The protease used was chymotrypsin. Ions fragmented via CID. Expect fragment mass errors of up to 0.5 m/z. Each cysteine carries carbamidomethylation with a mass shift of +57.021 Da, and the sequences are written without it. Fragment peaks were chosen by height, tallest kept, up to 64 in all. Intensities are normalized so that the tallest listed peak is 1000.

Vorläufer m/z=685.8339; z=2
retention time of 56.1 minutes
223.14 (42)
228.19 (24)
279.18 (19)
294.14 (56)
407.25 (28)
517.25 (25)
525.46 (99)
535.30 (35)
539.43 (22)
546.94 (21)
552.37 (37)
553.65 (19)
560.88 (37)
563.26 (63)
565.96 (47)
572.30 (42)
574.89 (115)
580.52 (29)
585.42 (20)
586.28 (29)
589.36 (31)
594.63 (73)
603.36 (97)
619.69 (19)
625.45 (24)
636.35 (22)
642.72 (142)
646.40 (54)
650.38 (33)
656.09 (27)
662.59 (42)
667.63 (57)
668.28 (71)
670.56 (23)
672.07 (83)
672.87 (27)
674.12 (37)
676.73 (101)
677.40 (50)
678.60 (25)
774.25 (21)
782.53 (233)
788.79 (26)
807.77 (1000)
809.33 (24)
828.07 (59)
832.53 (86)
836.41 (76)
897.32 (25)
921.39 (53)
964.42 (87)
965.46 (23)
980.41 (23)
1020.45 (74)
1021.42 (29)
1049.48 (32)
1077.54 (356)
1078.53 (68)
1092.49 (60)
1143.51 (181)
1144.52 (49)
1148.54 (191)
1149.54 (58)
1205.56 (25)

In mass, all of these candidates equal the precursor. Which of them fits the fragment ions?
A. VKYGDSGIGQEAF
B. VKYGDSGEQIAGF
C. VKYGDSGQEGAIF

Result: B, VKYGDSGEQIAGF.

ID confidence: near certain
Assignments:
| m/z | ion |
|---|---|
| 223.14 | y2 |
| 228.19 | b2 |
| 294.14 | y3 |
| 407.25 | y4 |
| 517.25 | y5-H2O |
| 563.26 | b5 |
| 574.89 | b11^2 |
| 603.36 | b12^2 |
| 636.35 | y12^2 |
| 646.40 | y6-H2O |
| 650.38 | b6 |
| 676.73 | prec-H2O^2 |
| 836.41 | b8 |
| 964.42 | b9 |
| 965.46 | b9 13C |
| 980.41 | y10 |
| 1049.48 | a10 |
| 1077.54 | b10 |
| 1078.53 | b10 13C |
| 1143.51 | y11 |
| 1144.52 | y11 13C |
| 1148.54 | b11 |
| 1149.54 | b11 13C |
| 1205.56 | b12 |